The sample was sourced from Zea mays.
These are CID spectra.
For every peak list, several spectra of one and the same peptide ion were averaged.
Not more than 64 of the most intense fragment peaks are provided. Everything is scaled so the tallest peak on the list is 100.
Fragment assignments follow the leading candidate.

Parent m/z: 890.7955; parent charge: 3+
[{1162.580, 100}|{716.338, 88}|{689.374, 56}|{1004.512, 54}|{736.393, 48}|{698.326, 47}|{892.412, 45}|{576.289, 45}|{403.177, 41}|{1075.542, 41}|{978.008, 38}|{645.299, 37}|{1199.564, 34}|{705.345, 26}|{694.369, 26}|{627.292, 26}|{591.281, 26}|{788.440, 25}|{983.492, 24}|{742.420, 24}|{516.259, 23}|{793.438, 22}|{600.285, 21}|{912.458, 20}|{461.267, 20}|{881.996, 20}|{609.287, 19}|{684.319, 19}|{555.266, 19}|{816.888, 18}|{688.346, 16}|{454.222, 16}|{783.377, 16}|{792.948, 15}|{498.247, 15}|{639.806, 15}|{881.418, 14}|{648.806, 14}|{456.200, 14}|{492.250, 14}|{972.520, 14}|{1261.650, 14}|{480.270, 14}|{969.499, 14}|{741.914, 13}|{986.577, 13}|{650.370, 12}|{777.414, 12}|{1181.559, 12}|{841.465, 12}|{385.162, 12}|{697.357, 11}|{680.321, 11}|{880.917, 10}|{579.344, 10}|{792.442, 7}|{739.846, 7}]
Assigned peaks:
- ADTP internal, 385.16
- b4, 403.18
- y5, 461.27
- b5-H2O, 498.25
- b5, 516.26
- y6, 576.29
- b6-H2O, 627.29
- b6, 645.30
- a7, 688.35
- y7, 689.37
- b7-H2O, 698.33
- b7, 716.34
- y15^2, 736.39
- y8, 788.44
- b9, 912.46
- y20-NH3^2, 969.50
- y20^2, 978.01
- b10, 983.49
- y10, 1004.51
- y11, 1075.54
- y12, 1162.58
- b12-H2O, 1181.56
- b12, 1199.56
- y13, 1261.65
Ranking:
  TTAELEAPVADTPLVSADTVLDISGGK, 0.99
Modified residues: none | Explained intensity: 61%